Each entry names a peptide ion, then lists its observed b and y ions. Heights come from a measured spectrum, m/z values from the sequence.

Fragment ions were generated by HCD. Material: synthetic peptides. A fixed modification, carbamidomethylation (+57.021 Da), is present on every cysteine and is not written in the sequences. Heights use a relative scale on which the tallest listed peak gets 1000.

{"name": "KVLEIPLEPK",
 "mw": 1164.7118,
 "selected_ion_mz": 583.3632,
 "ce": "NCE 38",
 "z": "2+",
 "peak_list": [[147.113, 146, "y1"], [228.171, 94, "b2"], [244.166, 1000, "y2"], [341.255, 52, "b3"], [373.208, 73, "y3"], [470.297, 62, "b4"], [486.292, 21, "y4"], [583.345, 635, "y5"], [680.434, 31, "b6"], [696.429, 115, "y6"], [793.518, 21, "b7"], [825.472, 62, "y7"], [922.561, 21, "b8"], [938.556, 156, "y8"], [1037.624, 42, "y9"]]}

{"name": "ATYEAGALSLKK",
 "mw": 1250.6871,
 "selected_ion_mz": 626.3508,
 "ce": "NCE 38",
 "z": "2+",
 "peak_list": [[147.113, 200, "y1"], [173.092, 300, "b2"], [275.208, 450, "y2"], [336.155, 40, "b3"], [358.737, 20, "y7^2+"], [388.292, 220, "y3"], [394.255, 20, "y8^2+"], [465.198, 80, "b4"], [475.324, 440, "y4"], [536.235, 10, "b5"], [540.308, 30, "y10^2+"], [588.408, 210, "y5"], [593.257, 20, "b6"], [659.445, 130, "y6"], [716.466, 630, "y7"], [787.504, 1000, "y8"], [916.546, 580, "y9"], [1079.609, 250, "y10"], [1180.657, 20, "y11"]]}

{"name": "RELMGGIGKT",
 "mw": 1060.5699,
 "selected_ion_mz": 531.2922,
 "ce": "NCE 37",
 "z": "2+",
 "peak_list": [[120.066, 300, "y1"], [248.160, 230, "y2"], [286.151, 50, "b2"], [294.152, 40, "b5^2+"], [305.182, 110, "y3"], [399.235, 60, "b3"], [530.276, 80, "b4"], [587.297, 110, "b5"], [644.318, 1000, "b6"], [663.349, 20, "y7"], [757.403, 580, "b7"], [814.424, 940, "b8"], [942.519, 80, "b9"]]}

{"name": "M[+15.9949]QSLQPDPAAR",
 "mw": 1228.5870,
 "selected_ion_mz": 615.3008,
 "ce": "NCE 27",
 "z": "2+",
 "peak_list": [[175.119, 30, "y1"], [246.156, 20, "y2"], [276.101, 410, "b2"], [363.133, 170, "b3"], [414.246, 630, "y4"], [476.217, 110, "b4"], [529.273, 30, "y5"], [604.276, 220, "b5"], [626.326, 1000, "y6"], [754.384, 290, "y7"], [816.356, 30, "b7"], [867.468, 170, "y8"], [954.500, 330, "y9"], [1082.559, 20, "y10"]]}

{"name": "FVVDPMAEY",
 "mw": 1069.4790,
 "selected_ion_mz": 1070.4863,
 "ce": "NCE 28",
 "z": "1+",
 "peak_list": [[182.081, 10, "y1"], [247.144, 200, "b2"], [311.124, 20, "y2"], [346.213, 30, "b3"], [382.161, 70, "y3"], [461.239, 190, "b4"], [513.201, 30, "y4"], [558.292, 90, "b5"], [610.254, 1000, "y5"], [689.333, 130, "b6"], [725.281, 150, "y6"], [760.370, 250, "b7"], [824.349, 20, "y7"], [889.412, 190, "b8"]]}

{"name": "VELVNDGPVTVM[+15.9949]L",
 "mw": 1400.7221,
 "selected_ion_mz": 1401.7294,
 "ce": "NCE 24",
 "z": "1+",
 "peak_list": [[279.137, 60, "y2"], [342.202, 50, "b3"], [378.206, 50, "y3"], [441.271, 40, "b4"], [479.253, 150, "y4"], [555.314, 50, "b5"], [670.341, 150, "b6"], [675.375, 760, "y6"], [727.362, 130, "b7"], [732.396, 1000, "y7"], [824.415, 120, "b8"], [847.423, 360, "y8"], [923.483, 860, "b9"], [961.466, 790, "y9"], [1024.531, 550, "b10"], [1060.534, 200, "y10"], [1123.599, 830, "b11"], [1173.618, 190, "y11"], [1270.635, 430, "b12"], [1302.661, 20, "y12"]]}

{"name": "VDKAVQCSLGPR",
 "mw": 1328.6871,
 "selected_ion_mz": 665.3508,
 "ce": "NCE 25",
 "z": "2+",
 "peak_list": [[175.119, 60, "y1"], [215.103, 70, "b2"], [272.172, 70, "y2"], [329.193, 190, "y3"], [343.198, 190, "b3"], [414.235, 450, "b4"], [513.303, 400, "b5"], [529.309, 110, "y5"], [558.303, 1000, "y10^2+"], [641.362, 90, "b6"], [689.340, 360, "y6"], [801.392, 70, "b7"], [817.398, 850, "y7"], [916.467, 720, "y8"], [987.504, 790, "y9"], [1001.508, 60, "b9"], [1115.599, 60, "y10"]]}

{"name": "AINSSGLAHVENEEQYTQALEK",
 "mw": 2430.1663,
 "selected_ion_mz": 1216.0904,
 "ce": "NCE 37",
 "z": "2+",
 "peak_list": [[147.113, 510, "y1"], [185.128, 660, "b2"], [276.155, 620, "y2"], [299.171, 390, "b3"], [386.203, 150, "b4"], [389.239, 600, "y3"], [460.277, 820, "y4"], [530.257, 320, "b6"], [588.335, 280, "y5"], [643.341, 220, "b7"], [661.820, 70, "b13^2+"], [689.383, 510, "y6"], [714.378, 180, "b8"], [726.342, 140, "b14^2+"], [790.371, 60, "b15^2+"], [790.876, 90, "y13^2+"], [851.437, 1000, "b9"], [852.446, 500, "y7"], [950.505, 500, "b10"], [980.505, 130, "y8"], [1079.548, 300, "b11"], [1109.547, 130, "y9"], [1193.591, 180, "b12"], [1322.634, 290, "b13"], [1352.633, 80, "y11"], [1451.676, 350, "b14"], [1481.675, 190, "y12"], [1579.735, 220, "b15"], [1580.744, 320, "y13"], [1717.803, 140, "y14"], [1742.798, 90, "b16"], [1788.840, 80, "y15"], [1971.904, 70, "b18"]]}

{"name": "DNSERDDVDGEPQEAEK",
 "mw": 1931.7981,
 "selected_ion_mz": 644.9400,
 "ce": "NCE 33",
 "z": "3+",
 "peak_list": [[147.113, 80, "y1"], [230.077, 140, "b2"], [276.155, 40, "y2"], [347.193, 80, "y3"], [351.177, 430, "y6^2+"], [476.235, 120, "y4"], [501.722, 10, "y9^2+"], [604.294, 60, "y5"], [701.346, 1000, "y6"], [717.280, 70, "b6"], [744.334, 20, "y13^2+"], [808.855, 80, "y14^2+"], [830.389, 40, "y7"], [832.307, 520, "b7"], [852.371, 160, "y15^2+"], [887.411, 160, "y8"], [931.375, 210, "b8"], [1002.437, 260, "y9"], [1046.402, 50, "b9"], [1103.424, 130, "b10"], [1232.466, 90, "b11"]]}

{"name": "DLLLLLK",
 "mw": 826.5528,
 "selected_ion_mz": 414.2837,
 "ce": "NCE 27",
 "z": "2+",
 "peak_list": [[147.113, 225, "y1"], [229.118, 408, "b2"], [260.197, 253, "y2"], [342.202, 169, "b3"], [356.770, 28, "y6^2+"], [373.281, 197, "y3"], [455.286, 85, "b4"], [486.365, 423, "y4"], [568.370, 28, "b5"], [599.449, 1000, "y5"], [712.533, 28, "y6"]]}